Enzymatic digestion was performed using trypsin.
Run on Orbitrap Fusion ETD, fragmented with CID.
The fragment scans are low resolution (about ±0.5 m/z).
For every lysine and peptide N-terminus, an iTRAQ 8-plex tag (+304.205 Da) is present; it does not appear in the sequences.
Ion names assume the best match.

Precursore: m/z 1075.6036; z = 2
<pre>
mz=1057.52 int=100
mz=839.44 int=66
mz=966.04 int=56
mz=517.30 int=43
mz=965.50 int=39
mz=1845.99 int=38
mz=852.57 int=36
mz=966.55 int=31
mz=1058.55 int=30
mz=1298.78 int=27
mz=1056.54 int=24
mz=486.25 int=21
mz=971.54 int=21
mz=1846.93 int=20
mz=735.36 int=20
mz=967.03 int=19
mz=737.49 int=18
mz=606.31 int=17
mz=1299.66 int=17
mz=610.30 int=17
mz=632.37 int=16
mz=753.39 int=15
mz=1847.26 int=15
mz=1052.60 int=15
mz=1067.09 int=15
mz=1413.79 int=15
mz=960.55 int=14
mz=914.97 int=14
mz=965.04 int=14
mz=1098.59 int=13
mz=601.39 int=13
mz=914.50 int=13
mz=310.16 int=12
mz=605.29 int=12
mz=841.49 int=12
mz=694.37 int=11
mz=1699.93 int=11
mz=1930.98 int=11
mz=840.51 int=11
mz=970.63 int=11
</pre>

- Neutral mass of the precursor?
  2149.193 Da, which is the difference m/z − 1.00728 multiplied by 2.

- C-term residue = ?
  It is lysine (K).

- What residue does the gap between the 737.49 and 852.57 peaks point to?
  Observed difference: 115.08. Matching residue: aspartate (D). Residue mass: 115.03.

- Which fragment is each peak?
  694.37 y3 | 841.49 y4 | 1098.59 y6 | 1298.78 y8 | 1413.79 y9 | 737.49 b1 | 852.57 b2 | 1052.60 b4 | 1699.93 b9 | 605.29 y7-18^2+ | 1299.66 y8 13C

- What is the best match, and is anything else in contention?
  KDAEAWFNEK (99%)

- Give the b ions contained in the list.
  b1, b2, b4 and b9.

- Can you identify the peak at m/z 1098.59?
  m/z 1098.59 is labelled y6, which refers to the last 6 residues (AWFNEK), charge 1+.